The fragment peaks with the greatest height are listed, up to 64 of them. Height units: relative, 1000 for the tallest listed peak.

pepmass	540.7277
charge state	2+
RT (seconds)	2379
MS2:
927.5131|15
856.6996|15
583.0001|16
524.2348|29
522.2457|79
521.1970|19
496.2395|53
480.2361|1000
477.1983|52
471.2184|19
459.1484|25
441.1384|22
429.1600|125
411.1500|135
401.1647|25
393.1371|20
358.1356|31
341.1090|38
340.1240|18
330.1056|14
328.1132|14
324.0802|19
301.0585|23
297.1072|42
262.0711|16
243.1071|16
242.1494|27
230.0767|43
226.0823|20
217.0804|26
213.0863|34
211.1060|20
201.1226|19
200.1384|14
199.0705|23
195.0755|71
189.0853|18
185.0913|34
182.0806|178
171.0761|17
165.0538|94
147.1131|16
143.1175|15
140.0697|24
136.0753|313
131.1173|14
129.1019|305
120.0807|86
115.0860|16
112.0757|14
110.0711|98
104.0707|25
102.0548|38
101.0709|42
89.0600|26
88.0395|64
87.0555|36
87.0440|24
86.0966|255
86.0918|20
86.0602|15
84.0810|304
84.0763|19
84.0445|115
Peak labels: 182.0806 is y1, 297.1072 is y2, 411.1500 is y3, 213.0863 is b2, 328.1132 is b3, 429.1600 is b4, 393.1371 is y3-H2O, 521.1970 is y4-H2O, 195.0755 is b2-H2O, 524.2348 is b5-H2O, 84.0445 is a1, 185.0913 is a2, 401.1647 is a4, 358.1356 is int QND, 471.2184 is int LQND, 86.0966 is immonium L/I, 87.0555 is immonium N, 88.0395 is immonium D, 101.0709 is immonium Q, 136.0753 is immonium Y
Assignment: (-17.03)-QTDTLQNDY - 99%
PTMs: cyclisation to pyroglutamate on the N-terminus | Molecular formula: C45H65N11O20 | Explained intensity: 36% | Protein: Protein C-ets-1 (ETS1, P14921) | Protein positions: 215-223 | Protein's organism: Homo sapiens | Order not shown by the fragments: Q1-T2, L5-Q6

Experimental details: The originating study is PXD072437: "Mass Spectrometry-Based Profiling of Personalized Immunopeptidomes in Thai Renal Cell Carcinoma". The sample comes from Homo sapiens. The workflow contained no protease digestion step. MS/MS acquired on Q Exactive HF.